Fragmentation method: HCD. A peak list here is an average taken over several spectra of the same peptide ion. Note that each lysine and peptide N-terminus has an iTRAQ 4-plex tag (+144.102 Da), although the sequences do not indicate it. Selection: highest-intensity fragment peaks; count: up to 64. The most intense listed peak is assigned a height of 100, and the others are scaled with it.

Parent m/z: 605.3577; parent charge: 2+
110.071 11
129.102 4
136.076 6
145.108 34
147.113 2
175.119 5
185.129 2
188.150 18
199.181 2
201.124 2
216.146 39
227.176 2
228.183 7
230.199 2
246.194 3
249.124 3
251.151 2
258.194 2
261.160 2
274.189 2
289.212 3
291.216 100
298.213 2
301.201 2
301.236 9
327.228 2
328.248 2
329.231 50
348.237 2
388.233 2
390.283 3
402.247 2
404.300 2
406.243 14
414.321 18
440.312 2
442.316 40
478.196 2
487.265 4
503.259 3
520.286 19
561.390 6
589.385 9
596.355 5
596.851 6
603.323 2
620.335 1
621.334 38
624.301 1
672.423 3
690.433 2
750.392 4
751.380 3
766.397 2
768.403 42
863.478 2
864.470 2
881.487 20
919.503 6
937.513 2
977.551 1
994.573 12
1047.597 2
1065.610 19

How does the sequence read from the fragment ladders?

Neutral mass 1208.701 Da (precursor m/z 605.3577, 2+).

We read the y series from the C-terminus, starting from water plus a proton (19.018):
y1 291.216: +272.198 = K(+144.10)
y2 406.243: +115.027 = D
y3 520.286: +114.043 = N
y4 621.334: +101.048 = T
y5 768.403: +147.069 = F
y6 881.487: +113.084 = L/I
y7 994.573: +113.086 = L/I
Whole peptide (MH+) minus the last y ion: 215.14 = A with the terminal +144.10

b series read N-terminus first; origin at a proton (1.007):
b1 216.146: +215.139 = A with the terminal +144.10
b2 329.231: +113.085 = L/I
b3 442.316: +113.085 = L/I
b4 589.385: +147.069 = F
b5 690.433: +101.048 = T
b7 919.503: +229.070 = a mass that would fit D + N
MH+ less water exceeds the last b ion by 272.19, corresponding to K(+144.10)

We match the spectrum to ALLFTNDK, calculated mass 1208.701 Da. The steps do not tell L from I, so the letters chosen there are not shown by the ladders.

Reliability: near certain, 99%
Annotated peaks:
- 291.216: y1
- 406.243: y2
- 520.286: y3
- 621.334: y4
- 768.403: y5
- 881.487: y6
- 994.573: y7
- 216.146: b1
- 329.231: b2
- 442.316: b3
- 589.385: b4
- 690.433: b5
- 919.503: b7
- 274.189: y1-17
- 388.233: y2-18
- 503.259: y3-17
- 603.323: y4-18
- 750.392: y5-18
- 751.380: y5-17
- 863.478: y6-18
- 977.551: y7-17
- 672.423: b5-18
- 188.150: a1
- 301.236: a2
- 414.321: a3
- 561.390: a4
- 596.355: precursor-18(2+)
- 596.851: precursor-17(2+)
- 199.181: int. LL-28
- 227.176: int. LL
- 249.124: int. FT
- 261.160: int. LF
- 478.196: int. FTND
- 145.108: whole tag
- 864.470: y6-18 13C